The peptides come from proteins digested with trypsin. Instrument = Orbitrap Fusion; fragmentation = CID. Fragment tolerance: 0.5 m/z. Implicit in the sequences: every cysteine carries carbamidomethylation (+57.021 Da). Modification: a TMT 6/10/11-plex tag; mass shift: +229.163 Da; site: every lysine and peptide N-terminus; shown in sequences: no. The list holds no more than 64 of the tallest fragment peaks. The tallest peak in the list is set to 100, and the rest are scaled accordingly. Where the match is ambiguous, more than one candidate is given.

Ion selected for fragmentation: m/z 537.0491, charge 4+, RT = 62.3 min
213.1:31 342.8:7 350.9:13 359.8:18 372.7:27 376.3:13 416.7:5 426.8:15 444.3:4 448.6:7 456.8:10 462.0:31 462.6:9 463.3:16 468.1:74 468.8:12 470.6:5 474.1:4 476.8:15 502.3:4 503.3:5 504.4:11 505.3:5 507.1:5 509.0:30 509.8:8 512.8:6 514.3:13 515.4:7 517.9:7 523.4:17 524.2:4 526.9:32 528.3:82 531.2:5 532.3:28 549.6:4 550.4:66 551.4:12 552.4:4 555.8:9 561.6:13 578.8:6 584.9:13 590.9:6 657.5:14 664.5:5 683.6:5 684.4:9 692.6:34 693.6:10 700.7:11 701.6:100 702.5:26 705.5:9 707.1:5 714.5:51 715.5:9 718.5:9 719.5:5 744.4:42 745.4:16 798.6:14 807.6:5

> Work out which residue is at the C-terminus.
K, lysine.

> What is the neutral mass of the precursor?
Using (m/z − 1.00728) × 4, the mass is 2144.167 Da.

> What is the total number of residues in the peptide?
Residues: 14.

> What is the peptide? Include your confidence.
1. SSQPDPDKNPASSK	0.99

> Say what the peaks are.
359.8 (y5++), 376.3 (y1), 416.7 (y6++), 463.3 (y2), 468.1 (y9+++), 504.4 (a3), 514.3 (b3-H2O), 532.3 (b3), 550.4 (y3), 551.4 (y3 isotope), 657.5 (b8++), 701.6 (y9++), 705.5 (b9-H2O++), 714.5 (b9++), 718.5 (y5), 719.5 (y5 isotope), 744.4 (b5), 745.4 (b5 isotope), 798.6 (b11++ or y11-H2O++), 807.6 (y11++)

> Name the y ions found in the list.
y1, y2, y3, y5, y6, y9 and y11.